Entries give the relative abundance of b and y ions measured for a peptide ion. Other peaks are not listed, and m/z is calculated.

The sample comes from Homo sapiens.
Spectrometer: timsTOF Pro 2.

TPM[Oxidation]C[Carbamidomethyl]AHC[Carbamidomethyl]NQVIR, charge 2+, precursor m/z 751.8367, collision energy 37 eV
387.271  46.7 "y3"; 515.330  13.3 "y4";
577.211  100.0 "b5"; 629.373  14.7 "y5";
714.270  29.3 "b6"; 789.404  64.0 "y6";
926.463  13.3 "y7"

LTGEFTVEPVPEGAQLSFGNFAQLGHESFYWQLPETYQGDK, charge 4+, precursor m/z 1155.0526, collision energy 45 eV
748.388  65.1 "b7"; 877.430  34.9 "b8";
937.426  57.1 "y8"; 974.483  15.9 "b9";
1073.551  100.0 "b10"; 1358.127  22.2 "y23²⁺";
1428.696  38.1 "b27²⁺"; 1475.178  39.7 "y25²⁺";
1531.720  60.3 "y26²⁺"; 1555.764  49.2 "b15"

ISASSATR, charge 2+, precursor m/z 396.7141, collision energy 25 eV
347.204  49.5 "y3"; 434.236  25.8 "y4";
521.268  11.3 "y5"; 592.305  61.9 "y6";
679.337  100.0 "y7"

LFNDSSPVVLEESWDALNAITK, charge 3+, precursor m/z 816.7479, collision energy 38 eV
248.160  49.1 "y2"; 361.245  26.4 "y3";
375.203  10.0 "b3"; 432.282  50.0 "y4";
490.230  65.5 "b4"; 516.280  10.0 "y9²⁺";
546.325  83.6 "y5"; 577.262  20.0 "b5";
659.409  55.5 "y6"; 664.294  62.7 "b6";
730.446  100.0 "y7"; 761.346  18.2 "b7";
845.473  87.3 "y8"; 860.415  47.3 "b8";
959.483  20.0 "b9"; 1031.552  71.8 "y9";
1072.567  9.1 "b10"; 1118.584  50.9 "y10";
1201.610  20.9 "b11"; 1247.627  10.0 "y11";
1330.652  20.9 "b12"; 1376.669  9.1 "y12";
1489.753  10.9 "y13"; 1588.822  23.6 "y14"